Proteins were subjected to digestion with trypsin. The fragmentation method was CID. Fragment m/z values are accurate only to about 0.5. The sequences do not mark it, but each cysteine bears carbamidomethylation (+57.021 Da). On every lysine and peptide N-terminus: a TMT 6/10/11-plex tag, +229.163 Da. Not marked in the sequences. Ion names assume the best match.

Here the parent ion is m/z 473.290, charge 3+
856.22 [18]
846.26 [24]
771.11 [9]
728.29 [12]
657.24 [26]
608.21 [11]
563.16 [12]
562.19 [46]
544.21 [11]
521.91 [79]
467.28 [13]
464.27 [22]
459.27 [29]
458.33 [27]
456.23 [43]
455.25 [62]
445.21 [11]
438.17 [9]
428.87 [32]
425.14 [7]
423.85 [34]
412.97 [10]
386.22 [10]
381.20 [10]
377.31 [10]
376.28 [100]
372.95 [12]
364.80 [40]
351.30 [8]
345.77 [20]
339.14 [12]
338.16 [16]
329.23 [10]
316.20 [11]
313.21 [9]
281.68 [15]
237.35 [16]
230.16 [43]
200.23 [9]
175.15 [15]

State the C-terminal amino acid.
It is lysine (K).

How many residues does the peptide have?
Number of residues: 8.

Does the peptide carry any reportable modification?
None.

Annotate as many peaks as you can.
m/z 376.28: y1
m/z 562.19: y2
m/z 281.68: y2++
m/z 345.77: y3++
m/z 381.20: y4++
m/z 438.17: y5++
m/z 445.21: b2
m/z 544.21: b3
m/z 657.24: b4
m/z 329.23: b4++
m/z 728.29: b5
m/z 364.80: b5++
m/z 856.22: b6
m/z 428.87: b6++
m/z 521.91: b7++
m/z 467.28: p-H2O+++
m/z 377.31: y1 M+1
m/z 563.16: y2 M+1

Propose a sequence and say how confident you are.
QSVIAQWK
Probability: 0.99